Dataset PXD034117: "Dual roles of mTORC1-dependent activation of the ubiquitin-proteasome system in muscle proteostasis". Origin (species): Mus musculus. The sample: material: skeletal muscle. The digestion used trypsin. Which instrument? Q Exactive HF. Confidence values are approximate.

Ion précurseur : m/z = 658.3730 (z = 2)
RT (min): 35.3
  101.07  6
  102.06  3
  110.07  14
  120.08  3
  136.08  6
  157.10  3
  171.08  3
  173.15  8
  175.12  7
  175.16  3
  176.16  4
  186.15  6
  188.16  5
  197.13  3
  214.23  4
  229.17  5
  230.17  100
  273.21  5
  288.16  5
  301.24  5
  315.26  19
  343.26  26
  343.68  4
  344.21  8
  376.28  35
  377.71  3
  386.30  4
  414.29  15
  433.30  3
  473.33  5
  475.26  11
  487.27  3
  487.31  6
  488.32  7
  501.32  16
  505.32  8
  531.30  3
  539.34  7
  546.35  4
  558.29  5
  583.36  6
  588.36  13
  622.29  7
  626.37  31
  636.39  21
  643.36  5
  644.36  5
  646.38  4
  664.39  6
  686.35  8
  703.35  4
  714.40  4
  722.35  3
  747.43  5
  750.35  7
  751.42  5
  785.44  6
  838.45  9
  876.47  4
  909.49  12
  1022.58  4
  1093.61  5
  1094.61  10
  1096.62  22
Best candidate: (+229.16)-LASYM(+15.99)EK(+229.16)
Certainty: 99%
Mods: a TMT 6/10/11-plex tag on the N-terminus, oxidation on M5 and a TMT 6/10/11-plex tag on K7; Elemental formula: C53[13C]8H100N10[15N]2O17S; Calculated mass: 1314.7259 Da; Matched intensity: 59%; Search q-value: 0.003; Order not shown by the fragments: none
Explained peaks: 102.06 immonium E | 136.08 immonium Y | 230.17 whole tag | 315.26 a1 | 343.26 b1 | 376.28 y1 | 386.30 a2 | 414.29 b2 | 473.33 a3 | 487.31 y2-H2O | 501.32 b3 | 505.32 y2 | 588.36 y3-CH4SO | 626.37 parent-CH4SO^2 | 636.39 a4 | 646.38 b4-H2O | 664.39 b4 | 747.43 b5-CH4SO | 751.42 y4-CH4SO | 838.45 y5-CH4SO | 876.47 b6-CH4SO | 909.49 y6-CH4SO